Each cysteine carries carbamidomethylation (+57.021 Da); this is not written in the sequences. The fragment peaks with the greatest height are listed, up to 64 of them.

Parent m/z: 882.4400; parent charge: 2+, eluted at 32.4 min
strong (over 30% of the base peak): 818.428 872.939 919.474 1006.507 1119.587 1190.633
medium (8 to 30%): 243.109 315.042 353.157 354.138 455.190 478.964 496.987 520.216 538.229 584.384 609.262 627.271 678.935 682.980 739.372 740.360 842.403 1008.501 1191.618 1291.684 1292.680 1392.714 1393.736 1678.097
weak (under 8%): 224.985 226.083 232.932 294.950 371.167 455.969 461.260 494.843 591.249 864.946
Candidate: QNQTTAISTPASSEISK at M+1
Probability: 90%
Runners-up: -
Explained intensity: 67%
Bond coverage: 8 of 16
Protein: E3 SUMO-protein ligase RanBP2 (RANBP2, P49792)
Location: 1753-1769
Neutral mass: 1762.865 Da (M+1 peak)
Labelled peaks: 226.083 = b2-17, 243.109 = b2, 353.157 = b3-18, 354.138 = b3-17, 371.167 = b3, 455.190 = b4-17, 627.271 = b6-17, 739.372 = b7-18, 740.360 = b7-17, 818.428 = y8, 872.939 = precursor-18^2, 919.474 = y9, 1006.507 = y10, 1119.587 = y11, 1190.633 = y12, 1291.684 = y13, 1292.680 = y13 M+1, 1392.714 = y14

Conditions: The biological material was derived from Homo sapiens. Proteolysis: trypsin. Note that fragmentation was by HCD.